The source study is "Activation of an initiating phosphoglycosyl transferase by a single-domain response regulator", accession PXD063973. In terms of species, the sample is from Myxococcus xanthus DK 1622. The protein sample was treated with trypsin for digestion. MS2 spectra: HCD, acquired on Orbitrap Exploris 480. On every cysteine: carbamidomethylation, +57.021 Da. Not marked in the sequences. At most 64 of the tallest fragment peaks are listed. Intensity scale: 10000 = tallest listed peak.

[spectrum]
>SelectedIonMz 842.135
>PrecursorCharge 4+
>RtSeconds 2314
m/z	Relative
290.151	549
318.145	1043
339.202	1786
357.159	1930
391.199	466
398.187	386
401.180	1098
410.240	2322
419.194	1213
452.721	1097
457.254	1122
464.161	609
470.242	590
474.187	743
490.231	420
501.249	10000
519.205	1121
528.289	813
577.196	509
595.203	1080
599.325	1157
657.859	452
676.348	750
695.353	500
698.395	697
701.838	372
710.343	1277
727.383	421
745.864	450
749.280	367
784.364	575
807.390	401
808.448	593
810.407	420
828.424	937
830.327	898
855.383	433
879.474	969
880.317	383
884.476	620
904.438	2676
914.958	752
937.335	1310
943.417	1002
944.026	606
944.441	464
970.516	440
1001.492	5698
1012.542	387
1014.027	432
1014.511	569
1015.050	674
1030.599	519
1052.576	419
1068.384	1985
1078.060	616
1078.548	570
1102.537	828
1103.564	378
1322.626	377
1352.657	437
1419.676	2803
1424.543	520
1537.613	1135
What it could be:
1) MMSGGMPGMGMPMQLPQIAPGYTPPMGQAAMAK, high
Modifications: none
Matched intensity: 68%
Source protein: Signal recognition particle protein (ffh, Q1D2W0)
Residues: 477-509
Taxon: Myxococcus xanthus
Measured neutral mass: 3364.511 Da
Order taken from the database: M1-G5, P7-G8, P12-Q14, P16-I18, G21-Y22, G27-K33
Fragment assignments:
  318.145 internal PGY
  339.202 internal QLP
  357.159 internal PMQ
  410.240 internal PQIA
  419.194 internal PGYT
  452.721 y9++
  464.161 b5+
  470.242 internal PMQL
  474.187 internal PGMGM
  501.249 y10++
  577.196 b6-H2O+
  595.203 b6+
  676.348 y7+
  695.353 internal PMQLPQ
  701.838 y14-NH3++
  710.343 y14++
  745.864 y15++
  749.280 b8+
  807.390 y8+
  880.317 b9+
  904.438 y9+
  914.958 y18++
  937.335 b10+
  1001.492 y10+
  1068.384 b11+
  1102.537 y11+
  1322.626 y13+
  1419.676 y14+
  1424.543 b14+
  1537.613 b15+